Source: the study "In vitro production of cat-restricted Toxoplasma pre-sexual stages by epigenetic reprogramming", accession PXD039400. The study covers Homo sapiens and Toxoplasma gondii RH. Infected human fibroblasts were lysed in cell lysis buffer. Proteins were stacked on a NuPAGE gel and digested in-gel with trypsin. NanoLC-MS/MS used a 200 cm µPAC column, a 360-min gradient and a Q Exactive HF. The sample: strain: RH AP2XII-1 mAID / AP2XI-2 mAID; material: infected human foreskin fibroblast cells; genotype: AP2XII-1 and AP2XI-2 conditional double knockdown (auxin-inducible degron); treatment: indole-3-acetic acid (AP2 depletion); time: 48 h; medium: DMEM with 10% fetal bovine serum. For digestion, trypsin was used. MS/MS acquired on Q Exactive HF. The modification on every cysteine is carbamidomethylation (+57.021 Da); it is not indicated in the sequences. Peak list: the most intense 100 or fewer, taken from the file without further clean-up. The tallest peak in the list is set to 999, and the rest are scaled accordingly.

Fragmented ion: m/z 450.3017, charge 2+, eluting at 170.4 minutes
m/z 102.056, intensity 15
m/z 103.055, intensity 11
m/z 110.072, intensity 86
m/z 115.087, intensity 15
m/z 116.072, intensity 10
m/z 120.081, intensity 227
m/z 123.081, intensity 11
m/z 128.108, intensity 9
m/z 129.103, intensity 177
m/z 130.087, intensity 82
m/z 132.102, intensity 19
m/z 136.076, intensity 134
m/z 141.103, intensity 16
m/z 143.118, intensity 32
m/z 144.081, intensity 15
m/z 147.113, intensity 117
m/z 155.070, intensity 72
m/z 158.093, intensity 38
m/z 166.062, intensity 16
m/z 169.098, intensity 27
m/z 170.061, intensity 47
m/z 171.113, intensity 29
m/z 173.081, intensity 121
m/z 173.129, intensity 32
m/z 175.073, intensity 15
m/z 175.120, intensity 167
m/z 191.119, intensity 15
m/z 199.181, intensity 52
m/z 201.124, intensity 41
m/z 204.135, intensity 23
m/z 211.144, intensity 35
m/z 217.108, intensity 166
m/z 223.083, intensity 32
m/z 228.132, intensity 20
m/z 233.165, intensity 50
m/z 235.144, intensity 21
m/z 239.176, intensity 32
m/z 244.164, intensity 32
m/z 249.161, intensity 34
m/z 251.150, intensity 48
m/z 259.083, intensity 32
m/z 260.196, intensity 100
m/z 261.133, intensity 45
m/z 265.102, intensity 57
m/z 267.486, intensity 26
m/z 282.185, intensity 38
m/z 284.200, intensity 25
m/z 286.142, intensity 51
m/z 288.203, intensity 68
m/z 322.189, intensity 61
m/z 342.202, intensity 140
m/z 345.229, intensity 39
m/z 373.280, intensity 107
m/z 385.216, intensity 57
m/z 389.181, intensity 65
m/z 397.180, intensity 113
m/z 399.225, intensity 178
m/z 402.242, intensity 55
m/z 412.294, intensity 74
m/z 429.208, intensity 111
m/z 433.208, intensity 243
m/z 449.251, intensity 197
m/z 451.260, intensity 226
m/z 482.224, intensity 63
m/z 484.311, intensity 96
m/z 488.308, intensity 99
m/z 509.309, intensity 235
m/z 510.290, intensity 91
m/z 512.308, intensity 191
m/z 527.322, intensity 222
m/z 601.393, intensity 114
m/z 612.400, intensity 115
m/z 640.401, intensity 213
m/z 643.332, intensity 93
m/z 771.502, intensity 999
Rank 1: KGLLDLLK 99%
Error: +4.1 ppm
Matched intensity: 44%
Bond coverage: 6 of 7
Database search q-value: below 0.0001
Observed mass: 898.589 Da
Order not fixed by the main ion series: G2-L3
Ions assigned: 147.113 [y1]; 260.196 [y2]; 373.280 [y3]; 488.308 [y4]; 601.393 [y5]; 771.502 [y7]; 412.294 [b4]; 527.322 [b5]; 640.401 [b6]; 129.103 [y1-H2O]; 130.087 [y1-NH3]; 169.098 [b2-NH3]; 282.185 [b3-NH3]; 509.309 [b5-H2O]; 510.290 [b5-NH3]; 342.202 [LLD internal]; 399.225 [GLLD internal]